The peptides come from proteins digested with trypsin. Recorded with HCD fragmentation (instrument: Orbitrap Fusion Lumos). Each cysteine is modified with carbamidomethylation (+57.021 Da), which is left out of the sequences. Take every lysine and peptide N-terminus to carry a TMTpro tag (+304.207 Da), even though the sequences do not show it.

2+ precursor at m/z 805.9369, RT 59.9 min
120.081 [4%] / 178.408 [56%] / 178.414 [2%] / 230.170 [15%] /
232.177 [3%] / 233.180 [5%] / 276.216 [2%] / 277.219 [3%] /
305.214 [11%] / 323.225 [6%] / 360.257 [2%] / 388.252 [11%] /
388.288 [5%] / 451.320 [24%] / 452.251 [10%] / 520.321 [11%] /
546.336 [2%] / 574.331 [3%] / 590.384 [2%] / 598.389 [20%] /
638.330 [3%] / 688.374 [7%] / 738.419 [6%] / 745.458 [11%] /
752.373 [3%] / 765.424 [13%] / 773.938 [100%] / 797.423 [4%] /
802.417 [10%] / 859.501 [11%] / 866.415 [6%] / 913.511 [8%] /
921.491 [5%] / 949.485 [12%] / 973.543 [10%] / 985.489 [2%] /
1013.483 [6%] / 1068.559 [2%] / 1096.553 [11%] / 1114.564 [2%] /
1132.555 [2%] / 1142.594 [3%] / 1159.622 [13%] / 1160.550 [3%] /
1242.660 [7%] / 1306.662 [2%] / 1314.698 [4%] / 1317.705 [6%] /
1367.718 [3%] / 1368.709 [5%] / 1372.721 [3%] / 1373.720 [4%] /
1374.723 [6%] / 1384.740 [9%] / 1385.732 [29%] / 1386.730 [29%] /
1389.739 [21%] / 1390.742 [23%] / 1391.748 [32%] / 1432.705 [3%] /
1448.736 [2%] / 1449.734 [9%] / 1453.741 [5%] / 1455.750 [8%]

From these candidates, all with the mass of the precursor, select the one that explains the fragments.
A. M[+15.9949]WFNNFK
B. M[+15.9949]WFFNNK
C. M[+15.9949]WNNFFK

Candidate C.

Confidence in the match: almost certain, 99%
What each peak is:
mz,ion
451.320,y1 +K
598.389,y2 +F
745.458,y3 +F
859.501,y4 +N
973.543,y5 +N
1159.622,y6 +W
452.251,b1 +M[+15.9949]
638.330,b2 +W
752.373,b3 +N
866.415,b4 +N
1013.483,b5 +F
1160.550,b6 +F
1142.594,y6-NH3
574.331,b2-CH4SO
688.374,b3-CH4SO
802.417,b4-CH4SO
949.485,b5-CH4SO
1096.553,b6-CH4SO
985.489,a5
1132.555,a6
773.938,prec-CH4SO++
797.423,prec-NH3++
120.081,imm(F)
305.214,tag ion